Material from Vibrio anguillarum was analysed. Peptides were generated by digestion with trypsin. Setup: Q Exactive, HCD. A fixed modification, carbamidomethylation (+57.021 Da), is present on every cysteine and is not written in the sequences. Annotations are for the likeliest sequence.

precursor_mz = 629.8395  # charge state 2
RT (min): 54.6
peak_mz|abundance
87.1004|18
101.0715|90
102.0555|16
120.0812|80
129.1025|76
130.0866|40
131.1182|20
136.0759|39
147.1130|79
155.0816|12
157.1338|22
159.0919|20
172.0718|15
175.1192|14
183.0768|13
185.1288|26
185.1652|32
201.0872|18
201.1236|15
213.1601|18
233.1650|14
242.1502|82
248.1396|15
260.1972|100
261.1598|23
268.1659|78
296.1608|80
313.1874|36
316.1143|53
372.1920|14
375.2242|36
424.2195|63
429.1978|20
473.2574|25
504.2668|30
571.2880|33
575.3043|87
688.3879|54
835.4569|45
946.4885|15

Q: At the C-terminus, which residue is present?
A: K = lysine.

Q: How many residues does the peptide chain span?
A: It has 11 residues.

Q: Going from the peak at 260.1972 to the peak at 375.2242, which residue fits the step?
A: Observed difference: 115.0270. Matching residue: aspartate (D). Residue mass: 115.0269.

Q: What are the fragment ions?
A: 147.11 y1 | 260.20 y2 | 375.22 y3 | 504.27 y4 | 575.30 y5 | 688.39 y6 | 835.46 y7 | 183.08 b2 | 296.16 b3 | 424.22 b4 | 571.29 b5 | 129.10 y1-18 | 130.09 y1-17 | 946.49 y8-17 | 473.26 y8-18^2+ | 155.08 a2 | 268.17 a3 | 157.13 AI-28 internal | 185.13 AI internal | 201.09 AE internal | 233.17 FL-28 internal | 242.15 IQ internal | 261.16 FL internal | 313.19 AIQ internal | 316.11 AED internal | 429.20 LAED internal | 101.07 imm Q | 102.06 imm E | 120.08 imm F

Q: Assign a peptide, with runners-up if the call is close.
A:
1. (pyro)-QAIQFLAEDLK: 0.99

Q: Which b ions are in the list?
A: b2, b3, b4 and b5.